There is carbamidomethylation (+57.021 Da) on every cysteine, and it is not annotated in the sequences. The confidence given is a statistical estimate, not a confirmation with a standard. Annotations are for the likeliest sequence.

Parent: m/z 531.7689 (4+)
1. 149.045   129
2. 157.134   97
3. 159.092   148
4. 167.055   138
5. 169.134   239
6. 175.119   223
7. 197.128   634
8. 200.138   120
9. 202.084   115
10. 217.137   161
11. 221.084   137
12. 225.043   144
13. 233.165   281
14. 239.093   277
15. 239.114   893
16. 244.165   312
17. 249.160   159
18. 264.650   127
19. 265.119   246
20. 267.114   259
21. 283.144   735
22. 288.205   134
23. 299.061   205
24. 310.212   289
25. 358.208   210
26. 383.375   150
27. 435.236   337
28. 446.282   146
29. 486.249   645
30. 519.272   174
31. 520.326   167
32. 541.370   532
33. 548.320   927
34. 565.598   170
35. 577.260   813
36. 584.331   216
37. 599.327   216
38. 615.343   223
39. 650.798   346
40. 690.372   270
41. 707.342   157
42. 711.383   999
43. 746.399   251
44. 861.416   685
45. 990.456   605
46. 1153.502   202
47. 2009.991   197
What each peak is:
711.383 b6
548.320 b5
239.114 b2
577.260 y9(2+)
861.416 y7
197.128 int(PV)
990.456 y8
650.798 y10(2+)
435.236 b4
244.165 y2
310.212 int(PVL)
169.134 int(PV-28)
615.343 y5
358.208 y3
520.326 a5
707.342 y11(2+)
Ranked matches: {"THPVLYLFYEDMKENPK": 0.99}
PTMs: none
Error: +3.2 ppm
Explained intensity: 53%
Backbone bonds with an ion: 11 of 16
Observed mass: 2123.046 Da
Stretches of unproven order: T1-H2, P3-V4, D11-M12, K13-E14, P16-K17

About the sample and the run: The biological source of the sample is Homo sapiens. Experimental condition: material: cultured cells; fraction: HILIC fraction 13. Proteolysis was carried out with trypsin. Ion dissociation was performed by HCD.